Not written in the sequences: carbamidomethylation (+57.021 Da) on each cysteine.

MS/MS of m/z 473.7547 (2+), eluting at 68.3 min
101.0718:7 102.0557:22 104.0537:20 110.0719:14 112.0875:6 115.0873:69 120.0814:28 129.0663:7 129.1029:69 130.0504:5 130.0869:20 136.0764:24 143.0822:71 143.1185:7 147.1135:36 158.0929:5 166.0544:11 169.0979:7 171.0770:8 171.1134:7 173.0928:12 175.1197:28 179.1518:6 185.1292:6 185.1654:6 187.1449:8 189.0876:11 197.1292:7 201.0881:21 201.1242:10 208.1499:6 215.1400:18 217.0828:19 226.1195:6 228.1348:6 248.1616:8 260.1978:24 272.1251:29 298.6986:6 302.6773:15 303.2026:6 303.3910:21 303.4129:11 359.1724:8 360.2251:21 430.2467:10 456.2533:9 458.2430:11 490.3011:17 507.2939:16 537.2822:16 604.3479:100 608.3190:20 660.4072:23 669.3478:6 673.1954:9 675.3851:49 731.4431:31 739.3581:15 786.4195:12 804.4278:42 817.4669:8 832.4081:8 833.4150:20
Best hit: AAEAPFGGVK
Match confidence: confident, 99%
Alternatives: -
PTMs: none
Share of listed intensity explained: 56%
Cleavages seen: 7 of 9
Protein: Succinate-semialdehyde dehydrogenase (Ssadh, Q9VBP6)
Organism: Drosophila melanogaster
Specificity: one end was not made by the enzyme
Stretches of unproven order: G8-V9
Peak assignments: 102.0557 -> imm. E, 115.0873 -> a2, 120.0814 -> imm. F, 129.1029 -> y1-H2O, 130.0869 -> y1-NH3, 143.0822 -> b2, 147.1135 -> y1, 169.0979 -> internal-AP, 173.0928 -> internal-AE-CO, 201.0881 -> internal-AE, 272.1251 -> b3, 302.6773 -> y6(2+), 303.2026 -> y3, 359.1724 -> internal-PFGG, 360.2251 -> y4, 458.2430 -> internal-PFGGV, 507.2939 -> y5, 604.3479 -> y6, 675.3851 -> y7, 786.4195 -> y8-H2O, 804.4278 -> y8

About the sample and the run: The biological material was derived from Drosophila melanogaster. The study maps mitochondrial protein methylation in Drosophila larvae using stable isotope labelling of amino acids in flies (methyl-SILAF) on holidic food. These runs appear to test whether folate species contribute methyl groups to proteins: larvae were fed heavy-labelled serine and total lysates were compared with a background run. Proteins were proteolysed with trypsin. Note that fragmentation was by HCD.